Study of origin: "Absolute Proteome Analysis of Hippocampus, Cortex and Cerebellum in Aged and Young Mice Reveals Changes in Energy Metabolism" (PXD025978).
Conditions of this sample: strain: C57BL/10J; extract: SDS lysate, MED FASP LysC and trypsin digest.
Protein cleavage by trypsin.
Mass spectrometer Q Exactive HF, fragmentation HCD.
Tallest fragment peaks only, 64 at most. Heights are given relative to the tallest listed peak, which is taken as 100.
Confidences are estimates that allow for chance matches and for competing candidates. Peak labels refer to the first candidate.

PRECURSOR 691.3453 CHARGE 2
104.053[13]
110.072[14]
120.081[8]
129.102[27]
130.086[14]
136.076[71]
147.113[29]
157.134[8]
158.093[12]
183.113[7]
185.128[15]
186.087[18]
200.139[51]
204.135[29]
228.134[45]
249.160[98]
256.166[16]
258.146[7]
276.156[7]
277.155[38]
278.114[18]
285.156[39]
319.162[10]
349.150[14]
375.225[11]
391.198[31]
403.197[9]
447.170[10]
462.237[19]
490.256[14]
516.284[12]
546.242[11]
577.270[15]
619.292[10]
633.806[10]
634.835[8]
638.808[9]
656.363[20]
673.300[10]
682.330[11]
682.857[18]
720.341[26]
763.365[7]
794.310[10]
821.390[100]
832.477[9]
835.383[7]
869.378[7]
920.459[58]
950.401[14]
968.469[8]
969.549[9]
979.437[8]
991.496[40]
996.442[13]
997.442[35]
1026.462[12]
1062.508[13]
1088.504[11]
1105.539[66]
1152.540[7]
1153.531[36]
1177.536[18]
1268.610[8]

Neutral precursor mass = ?
1380.676 Da, from (m/z − 1.00728) × 2.

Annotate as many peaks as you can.
ion	m/z
y1-H2O+	129.102
y1-NH3+	130.086
Y immonium	136.076
y1+	147.113
internal-NA-CO	158.093
internal-NA	186.087
a2+	249.160
y2-H2O+	258.146
y2+	276.156
b2+	277.155
internal-YN	278.114
internal-NAV	285.156
internal-YNA	349.150
y3+	375.225
b3+	391.198
internal-TTED	447.170
b4+	462.237
y4+	490.256
y5+	619.292
y6+	720.341
y7+	821.390
y8+	920.459
y9+	991.496
y10+	1105.539
y11+	1268.610

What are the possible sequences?
1. LYNAVTTEDVEK (confident, 99%)

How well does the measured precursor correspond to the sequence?
A theoretical m/z of 691.3459 puts the error at -0.9 ppm.

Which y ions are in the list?
y1, y2, y3, y4, y5, y6, y7, y8, y9, y10 and y11.

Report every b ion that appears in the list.
b2, b3 and b4.

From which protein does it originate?
Phosphoserine aminotransferase (Psat1, Q99K85), residues 345 to 356.